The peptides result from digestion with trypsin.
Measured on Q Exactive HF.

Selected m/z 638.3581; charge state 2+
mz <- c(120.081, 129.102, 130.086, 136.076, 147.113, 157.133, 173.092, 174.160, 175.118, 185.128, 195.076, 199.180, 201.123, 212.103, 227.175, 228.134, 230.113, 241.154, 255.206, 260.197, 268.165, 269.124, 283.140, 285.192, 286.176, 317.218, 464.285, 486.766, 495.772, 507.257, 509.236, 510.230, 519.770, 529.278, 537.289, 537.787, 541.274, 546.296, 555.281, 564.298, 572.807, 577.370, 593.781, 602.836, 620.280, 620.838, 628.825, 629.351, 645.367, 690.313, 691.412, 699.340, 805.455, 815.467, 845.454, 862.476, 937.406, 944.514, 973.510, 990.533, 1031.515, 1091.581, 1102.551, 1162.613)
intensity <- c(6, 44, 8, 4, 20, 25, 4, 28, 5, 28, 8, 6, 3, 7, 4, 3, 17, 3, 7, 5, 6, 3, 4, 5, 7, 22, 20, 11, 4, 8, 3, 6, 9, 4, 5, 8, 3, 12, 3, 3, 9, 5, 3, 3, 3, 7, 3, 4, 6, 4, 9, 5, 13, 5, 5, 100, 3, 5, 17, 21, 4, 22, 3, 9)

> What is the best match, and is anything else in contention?
LATQGNNLFGIK
Certainty: 99%
Competing matches: n/a

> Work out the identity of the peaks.
862.476 → y8
129.102 → y1-H2O
185.128 → b2
157.133 → a2
317.218 → y3
1091.581 → y10
990.533 → y9
464.285 → y4
147.113 → y1
230.113 → internal TQ
973.510 → y9-NH3
805.455 → y7
546.296 → y10++
572.807 → y11-H2O++
691.412 → y6
1162.613 → y11
130.086 → y1-NH3
537.787 → y10-NH3++
212.103 → internal TQ-H2O
286.176 → b3
268.165 → b3-H2O
120.081 → immonium F
537.289 → y10-H2O++
577.370 → y5
260.197 → y2
845.454 → y8-NH3
699.340 → b7
629.351 → parent-H2O++
173.092 → internal AT
495.772 → y9++
228.134 → internal NL